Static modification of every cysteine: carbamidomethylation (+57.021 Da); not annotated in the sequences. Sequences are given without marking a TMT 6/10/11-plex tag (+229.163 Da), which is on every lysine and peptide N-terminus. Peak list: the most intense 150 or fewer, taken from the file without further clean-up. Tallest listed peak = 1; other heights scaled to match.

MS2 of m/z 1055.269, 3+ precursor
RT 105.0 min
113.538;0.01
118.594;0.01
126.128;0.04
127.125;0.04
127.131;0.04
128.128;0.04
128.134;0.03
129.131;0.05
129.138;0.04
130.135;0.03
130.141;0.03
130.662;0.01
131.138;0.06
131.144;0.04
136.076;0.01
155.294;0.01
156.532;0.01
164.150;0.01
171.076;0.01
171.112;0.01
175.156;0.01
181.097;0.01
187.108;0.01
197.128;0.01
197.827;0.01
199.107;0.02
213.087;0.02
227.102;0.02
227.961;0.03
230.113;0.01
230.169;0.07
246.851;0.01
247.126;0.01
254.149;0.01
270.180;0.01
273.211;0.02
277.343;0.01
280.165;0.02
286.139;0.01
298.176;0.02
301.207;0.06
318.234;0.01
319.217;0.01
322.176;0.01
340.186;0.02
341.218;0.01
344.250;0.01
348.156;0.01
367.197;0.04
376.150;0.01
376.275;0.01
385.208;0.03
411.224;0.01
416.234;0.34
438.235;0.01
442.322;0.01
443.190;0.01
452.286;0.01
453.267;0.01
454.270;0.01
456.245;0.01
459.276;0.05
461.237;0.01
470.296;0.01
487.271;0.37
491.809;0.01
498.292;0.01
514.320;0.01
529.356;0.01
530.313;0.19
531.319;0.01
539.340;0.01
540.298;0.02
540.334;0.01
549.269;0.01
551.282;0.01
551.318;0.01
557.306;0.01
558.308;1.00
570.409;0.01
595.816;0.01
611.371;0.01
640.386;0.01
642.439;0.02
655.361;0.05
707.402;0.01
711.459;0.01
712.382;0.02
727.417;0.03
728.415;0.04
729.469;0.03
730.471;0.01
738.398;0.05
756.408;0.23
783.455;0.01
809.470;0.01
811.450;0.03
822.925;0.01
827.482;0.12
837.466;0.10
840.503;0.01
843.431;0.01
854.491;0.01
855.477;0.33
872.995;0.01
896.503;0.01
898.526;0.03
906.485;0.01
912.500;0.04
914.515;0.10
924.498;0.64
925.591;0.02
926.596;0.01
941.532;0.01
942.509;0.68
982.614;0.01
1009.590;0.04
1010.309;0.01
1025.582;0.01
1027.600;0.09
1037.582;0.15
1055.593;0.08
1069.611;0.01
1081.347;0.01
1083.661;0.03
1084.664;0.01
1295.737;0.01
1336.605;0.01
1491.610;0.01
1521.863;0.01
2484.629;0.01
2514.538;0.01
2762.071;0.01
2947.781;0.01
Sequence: VLSLSPVGTPDYIAPELLQTISTYK
How sure: leaning
Peak identities:
230.169 intact tag
131.138 tag reporter
129.131 tag reporter
128.128 tag reporter
127.131 tag reporter
127.125 tag reporter
126.128 tag reporter
129.138 tag reporter
131.144 tag reporter
130.141 tag reporter
130.135 tag reporter
128.134 tag reporter
729.469 b5
1083.661 b9
727.417 y4
642.439 b4
925.591 b7
376.275 y1
539.340 y2
529.356 b3
711.459 b5-H2O
840.503 y5
136.076 Imm-Y
982.614 b8
640.386 y3
730.471 b5 13C
926.596 b7 13C
1295.737 b11
1084.664 b9 13C
1521.863 y11
1069.611 y7
442.322 b2

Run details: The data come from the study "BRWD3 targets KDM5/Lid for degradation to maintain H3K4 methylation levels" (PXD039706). The sample under study is from Drosophila melanogaster. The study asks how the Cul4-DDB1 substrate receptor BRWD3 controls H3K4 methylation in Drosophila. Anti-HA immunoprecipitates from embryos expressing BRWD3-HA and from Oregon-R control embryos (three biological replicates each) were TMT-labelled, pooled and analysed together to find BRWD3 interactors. Proteins were digested with trypsin. Mass spectrometer Orbitrap Fusion, fragmentation HCD.